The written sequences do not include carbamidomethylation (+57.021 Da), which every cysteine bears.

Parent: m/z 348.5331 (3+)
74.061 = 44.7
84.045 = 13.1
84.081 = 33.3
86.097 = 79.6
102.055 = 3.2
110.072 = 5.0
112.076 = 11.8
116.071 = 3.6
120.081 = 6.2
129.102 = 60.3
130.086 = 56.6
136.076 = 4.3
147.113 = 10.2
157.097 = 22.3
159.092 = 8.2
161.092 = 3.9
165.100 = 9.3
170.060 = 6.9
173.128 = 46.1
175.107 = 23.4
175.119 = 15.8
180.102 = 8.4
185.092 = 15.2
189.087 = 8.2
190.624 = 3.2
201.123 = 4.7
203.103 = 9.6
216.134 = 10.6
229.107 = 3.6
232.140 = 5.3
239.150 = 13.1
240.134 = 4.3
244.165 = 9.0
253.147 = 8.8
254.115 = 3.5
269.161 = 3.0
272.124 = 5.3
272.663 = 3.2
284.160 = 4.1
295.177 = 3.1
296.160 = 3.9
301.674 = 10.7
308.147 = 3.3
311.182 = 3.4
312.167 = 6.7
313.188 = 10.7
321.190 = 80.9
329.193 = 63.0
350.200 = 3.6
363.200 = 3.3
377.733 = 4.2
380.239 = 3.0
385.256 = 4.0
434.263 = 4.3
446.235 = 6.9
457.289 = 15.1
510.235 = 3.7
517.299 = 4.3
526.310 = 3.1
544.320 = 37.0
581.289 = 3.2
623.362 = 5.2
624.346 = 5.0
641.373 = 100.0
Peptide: TTSIPSKPGR
Conf.: 0.99
Calculated monoisotopic mass: 1042.5771 Da; Intensity explained: 67%; Bond coverage: 8 of 9; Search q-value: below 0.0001; Source protein: Integrin alpha second immunoglobulin-like domain-containing protein (MEDL_62711, A0A8S3UYC4); Residues: 1102-1111; Species: Mytilus edulis
Explained peaks: {"175.119": "y1", "232.140": "y2", "329.193": "y3", "165.100": "y3^2", "457.289": "y4", "544.320": "y5", "272.663": "y5^2", "641.373": "y6", "321.190": "y6^2", "377.733": "y7^2", "203.103": "b2", "311.182": "y3-H2O", "312.167": "y3-NH3", "526.310": "y5-H2O", "623.362": "y6-H2O", "624.346": "y6-NH3", "185.092": "b2-H2O", "272.124": "b3-H2O", "74.061": "a1", "175.107": "a2", "161.092": "TS-CO internal", "173.128": "SI-CO internal", "189.087": "TS internal", "201.123": "SI internal", "216.134": "SK internal", "295.177": "PSK-H2O internal", "313.188": "PSK internal", "84.081": "imm. K-NH3", "86.097": "imm. L/I"}

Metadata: The sample material stems from Mytilus edulis. Sample details: material: digestive gland mitochondria; extract: phosphoprotein enrichment; treatment: normoxic control. enzyme=trypsin. MS used: Q Exactive.